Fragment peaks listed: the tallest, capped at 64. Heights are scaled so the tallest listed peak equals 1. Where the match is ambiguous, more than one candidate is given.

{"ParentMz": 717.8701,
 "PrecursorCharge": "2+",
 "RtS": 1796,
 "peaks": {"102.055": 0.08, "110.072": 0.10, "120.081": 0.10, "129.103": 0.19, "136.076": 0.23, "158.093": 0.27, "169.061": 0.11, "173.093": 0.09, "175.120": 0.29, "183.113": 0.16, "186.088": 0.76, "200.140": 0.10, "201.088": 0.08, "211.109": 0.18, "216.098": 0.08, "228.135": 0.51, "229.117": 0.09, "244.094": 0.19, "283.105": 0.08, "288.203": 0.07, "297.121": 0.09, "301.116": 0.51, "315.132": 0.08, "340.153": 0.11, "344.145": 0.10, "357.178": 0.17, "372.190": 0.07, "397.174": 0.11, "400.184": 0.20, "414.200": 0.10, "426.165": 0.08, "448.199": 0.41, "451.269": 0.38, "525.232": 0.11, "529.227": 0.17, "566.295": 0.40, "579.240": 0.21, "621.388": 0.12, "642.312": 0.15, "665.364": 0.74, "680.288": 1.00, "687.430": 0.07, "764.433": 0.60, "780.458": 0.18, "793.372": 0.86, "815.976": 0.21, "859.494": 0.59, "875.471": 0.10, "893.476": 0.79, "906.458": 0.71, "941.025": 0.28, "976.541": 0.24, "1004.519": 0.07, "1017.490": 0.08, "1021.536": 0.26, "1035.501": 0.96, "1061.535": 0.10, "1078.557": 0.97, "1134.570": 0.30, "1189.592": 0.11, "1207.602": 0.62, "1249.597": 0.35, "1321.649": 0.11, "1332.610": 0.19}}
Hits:
  LNEGQEVVDYLR (99%)
Molecular formula: C62H99N17O22; Monoisotopic mass: 1433.7151 Da; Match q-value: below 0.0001; Measured neutral mass: 1433.726 Da; Order taken from the database: none
Peak annotations:
1078.557,y9+
893.476,y7+
186.088,GQ internal
665.364,y5+
1207.602,y10+
764.433,y6+
301.116,NEG internal
228.135,b2+
566.295,y4+
451.269,y3+
175.120,y1+
158.093,y1-NH3+
1021.536,y8+
136.076,Imm-Y
244.094,NE internal
211.109,b2-NH3+
357.178,b3+
1321.649,y11+
1189.592,y10-H2O+
340.153,b3-NH3+
397.174,b4-NH3+
525.232,b5-NH3+
1061.535,y9-NH3+
414.200,b4+
200.140,a2+
875.471,y7-H2O+
297.121,EGQ-H2O internal
283.105,NEG-H2O internal
102.055,Imm-E
315.132,EGQ internal
216.098,NE-CO internal
288.203,y2+

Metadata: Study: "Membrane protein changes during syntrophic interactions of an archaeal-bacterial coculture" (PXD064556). The study's record names Nitratidesulfovibrio vulgaris str. Hildenborough and Methanococcus maripaludis S2. The digestion used trypsin. Run on Orbitrap Exploris 480, fragmented with HCD.